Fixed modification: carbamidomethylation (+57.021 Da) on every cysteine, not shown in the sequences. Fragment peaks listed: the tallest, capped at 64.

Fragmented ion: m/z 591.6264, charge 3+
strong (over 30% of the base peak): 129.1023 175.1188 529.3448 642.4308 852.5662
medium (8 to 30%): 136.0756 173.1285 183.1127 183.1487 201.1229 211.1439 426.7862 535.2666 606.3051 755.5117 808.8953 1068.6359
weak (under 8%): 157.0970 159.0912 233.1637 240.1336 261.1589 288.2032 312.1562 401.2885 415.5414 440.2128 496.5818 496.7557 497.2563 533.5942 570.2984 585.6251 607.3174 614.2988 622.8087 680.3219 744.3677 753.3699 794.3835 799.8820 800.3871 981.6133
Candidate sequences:
1. GVEKDQVLLFAAMASR plus a calcium ion in place of two protons (+37.947 Da), site not determined (low, 40%)
Measured neutral mass: 1771.857 Da
Fragment assignments: 175.1188 [y1], 535.2666 [y5], 606.3051 [y6], 753.3699 [y7], 680.3219 [y12²⁺], 744.3677 [y13²⁺], 496.5818 [y13³⁺], 808.8953 [y14²⁺], 157.0970 [b2], 799.8820 [b15²⁺], 800.3871 [y14-NH3²⁺], 129.1023 [a2], 585.6251 [precursor-H2O³⁺]

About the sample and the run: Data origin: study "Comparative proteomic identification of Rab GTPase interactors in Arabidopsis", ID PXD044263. The sample was sourced from Arabidopsis thaliana. Liquid-grown seedling roots treated with NAA; DTSSP crosslinking, microsome solubilisation in CHAPS, anti-GFP magnetic bead co-IP; short SDS-PAGE, in-gel trypsin digestion; C18 nanoLC 60 min gradient, Q Exactive HF, top-12 HCD. Protease for the digest: trypsin.